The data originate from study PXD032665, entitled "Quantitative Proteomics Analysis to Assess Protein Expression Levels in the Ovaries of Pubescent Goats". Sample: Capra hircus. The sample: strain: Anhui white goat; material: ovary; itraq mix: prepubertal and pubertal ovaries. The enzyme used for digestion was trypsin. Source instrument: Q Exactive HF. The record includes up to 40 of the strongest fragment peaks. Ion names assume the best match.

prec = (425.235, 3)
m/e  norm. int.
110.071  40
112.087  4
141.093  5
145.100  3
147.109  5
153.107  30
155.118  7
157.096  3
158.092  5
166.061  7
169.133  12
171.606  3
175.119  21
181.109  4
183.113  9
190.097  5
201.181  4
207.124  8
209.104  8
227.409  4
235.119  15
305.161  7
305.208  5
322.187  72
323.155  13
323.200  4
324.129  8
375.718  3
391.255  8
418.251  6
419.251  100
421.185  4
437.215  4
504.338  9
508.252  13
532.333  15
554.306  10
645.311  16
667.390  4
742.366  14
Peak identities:
175.119	y1
322.187	y2
437.215	y3
508.252	y4
645.311	y5
323.155	y5++
742.366	y6
419.251	b1
532.333	b2
158.092	y1-NH3
305.161	y2-NH3
181.109	internal-HA-CO
207.124	internal-PH-CO
209.104	internal-HA
235.119	internal-PH
324.129	internal-HAD
421.185	internal-PHAD
110.071	imm. H
112.087	imm. R-NH3
ID: [iTRAQ8plex]-NIPHADFR (firm, 99%)
Calculated monoisotopic mass: 1272.6882 Da
Share of listed intensity explained: 72%
Precursor neutral mass: 1272.683 Da
Residues the ladder does not order: none